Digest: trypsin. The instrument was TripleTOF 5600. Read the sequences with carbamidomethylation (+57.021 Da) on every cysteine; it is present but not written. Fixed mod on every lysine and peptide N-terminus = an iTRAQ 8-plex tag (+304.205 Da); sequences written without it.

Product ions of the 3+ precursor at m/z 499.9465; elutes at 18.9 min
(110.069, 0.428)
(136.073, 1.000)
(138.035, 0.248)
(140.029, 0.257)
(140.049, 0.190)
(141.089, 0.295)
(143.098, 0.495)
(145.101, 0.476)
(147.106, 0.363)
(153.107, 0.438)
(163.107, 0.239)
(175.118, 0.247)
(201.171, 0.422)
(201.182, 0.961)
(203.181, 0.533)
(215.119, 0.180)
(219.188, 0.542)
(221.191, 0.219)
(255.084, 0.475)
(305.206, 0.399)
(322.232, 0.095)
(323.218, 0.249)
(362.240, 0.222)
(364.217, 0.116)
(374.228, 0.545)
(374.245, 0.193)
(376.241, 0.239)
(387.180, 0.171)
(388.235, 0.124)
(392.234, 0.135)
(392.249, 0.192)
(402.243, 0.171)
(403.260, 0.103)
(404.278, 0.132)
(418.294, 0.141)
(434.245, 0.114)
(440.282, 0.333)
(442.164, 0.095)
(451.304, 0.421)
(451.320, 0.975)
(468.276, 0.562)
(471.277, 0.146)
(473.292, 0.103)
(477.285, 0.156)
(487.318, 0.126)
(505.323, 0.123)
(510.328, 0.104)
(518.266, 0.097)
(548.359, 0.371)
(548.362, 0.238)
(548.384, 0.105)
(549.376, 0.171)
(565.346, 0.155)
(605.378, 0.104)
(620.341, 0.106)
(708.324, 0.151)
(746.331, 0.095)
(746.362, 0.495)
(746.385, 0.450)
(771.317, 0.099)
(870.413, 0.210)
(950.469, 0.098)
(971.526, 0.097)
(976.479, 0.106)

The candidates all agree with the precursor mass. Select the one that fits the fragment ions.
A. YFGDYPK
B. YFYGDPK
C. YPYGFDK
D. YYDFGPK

Answer: D (YYDFGPK). The b and y ion matches total 4 for A, 4 for B, 2 for C and 6 for D.

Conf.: secure
Assignments: 451.320 [y(1)]; 548.362 [y(2)]; 434.245 [y(5)++]; 468.276 [b(1)]; 746.362 [b(3)]; 950.469 [b(5)]; 440.282 [a(1)]; 136.073 [immonium Y]